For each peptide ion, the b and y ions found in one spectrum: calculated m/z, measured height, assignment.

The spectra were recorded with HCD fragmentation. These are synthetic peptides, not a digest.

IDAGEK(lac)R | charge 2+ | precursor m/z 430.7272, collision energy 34
175.119 [49] (y1)
229.118 [3] (b2)
300.155 [2] (b3)
375.235 [100] (y2)
504.278 [6] (y3)
632.336 [2] (y5)

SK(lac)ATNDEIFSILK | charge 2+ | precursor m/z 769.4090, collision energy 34
147.113 [26] (y1)
260.197 [28] (y2)
288.155 [100] (b2)
359.193 [65] (b3)
373.281 [10] (y3)
460.313 [27] (y4)
607.381 [32] (y5)
720.465 [12] (y6)
849.508 [8] (y7)
964.535 [18] (y8)
1078.578 [23] (y9)
1179.626 [40] (y10)
1250.663 [56] (y11)

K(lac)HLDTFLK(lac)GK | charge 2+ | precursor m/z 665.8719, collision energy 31
147.113 [77] (y1)
204.134 [42] (y2)
338.182 [100] (b2)
404.250 [41] (y3)
451.266 [21] (b3)
464.250 [2] (b7²⁺)
497.284 [7] (y8²⁺)
517.334 [18] (y4)
565.814 [51] (y9²⁺)
592.819 [3] (b9²⁺)
664.403 [6] (y5)
667.341 [7] (b5)
765.451 [23] (y6)
814.409 [12] (b6)
880.477 [34] (y7)
927.493 [27] (b7)
993.562 [42] (y8)
1127.609 [7] (b8)
1130.620 [4] (y9)
1184.631 [1] (b9)

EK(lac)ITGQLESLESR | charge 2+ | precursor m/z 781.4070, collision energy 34
175.119 [13] (y1)
262.151 [16] (y2)
330.166 [45] (b2)
391.194 [5] (y3)
443.250 [13] (b3)
504.278 [4] (y4)
544.298 [3] (b4)
591.310 [21] (y5)
720.352 [20] (y6)
729.378 [3] (b6)
833.436 [27] (y7)
961.495 [13] (y8)
1018.516 [50] (y9)
1119.564 [100] (y10)
1232.648 [58] (y11)

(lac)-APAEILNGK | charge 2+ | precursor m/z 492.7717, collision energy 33
144.066 [6] (b1)
147.113 [11] (y1)
204.134 [18] (y2)
216.134 [1] (y4²⁺)
241.118 [20] (b2)
312.155 [8] (b3)
318.177 [41] (y3)
421.243 [100] (y8²⁺)
431.261 [37] (y4)
441.198 [6] (b4)
544.345 [30] (y5)
554.282 [1] (b5)
673.388 [69] (y6)
744.425 [94] (y7)
841.478 [15] (y8)

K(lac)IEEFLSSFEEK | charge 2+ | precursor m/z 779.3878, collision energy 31
147.113 [45] (y1)
276.155 [24] (y2)
314.207 [34] (b2)
420.211 [2] (y7²⁺)
443.250 [16] (b3)
552.266 [19] (y4)
558.266 [2] (y9²⁺)
577.292 [1] (b9²⁺)
639.298 [21] (y5)
726.330 [45] (y6)
832.445 [1] (b6)
839.415 [46] (y7)
986.483 [21] (y8)
1115.526 [22] (y9)
1244.568 [100] (y10)

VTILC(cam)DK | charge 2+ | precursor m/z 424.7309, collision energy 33
147.113 [16] (y1)
201.123 [23] (b2)
262.140 [35] (y2)
324.673 [1] (y5²⁺)
422.170 [100] (y3)
535.254 [86] (y4)
648.339 [53] (y5)
749.386 [41] (y6)

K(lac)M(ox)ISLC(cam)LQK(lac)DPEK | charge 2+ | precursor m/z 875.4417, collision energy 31
147.113 [45] (y1)
276.155 [19] (y2)
348.159 [100] (b2)
373.208 [74] (y3)
461.243 [28] (b3)
467.740 [6] (b7²⁺)
488.235 [31] (y4)
531.770 [3] (b8²⁺)
688.351 [43] (y5)
816.410 [15] (y6)
929.494 [25] (y7)
1062.532 [5] (b8)
1603.771 [2] (b12)

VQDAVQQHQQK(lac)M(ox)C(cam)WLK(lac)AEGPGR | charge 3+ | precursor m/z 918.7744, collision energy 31
175.119 [100] (y1)
228.134 [81] (b2)
329.193 [21] (y3)
343.161 [23] (b3)
386.215 [79] (y4)
414.198 [47] (b4)
513.267 [4] (b5)
515.257 [27] (y5)
517.754 [3] (b9²⁺)
586.294 [74] (y6)
696.824 [5] (y11²⁺)
755.359 [2] (b12²⁺)
769.384 [4] (b7)
786.410 [60] (y7)
796.882 [59] (y12²⁺)
860.911 [7] (y13²⁺)
899.495 [43] (y8)
906.443 [6] (b8)
924.940 [14] (y14²⁺)
1085.574 [24] (y9)
1162.560 [14] (b10)
1171.062 [1] (y18²⁺)
1185.054 [2] (b18²⁺)
1362.676 [4] (b11)
1592.756 [9] (y12)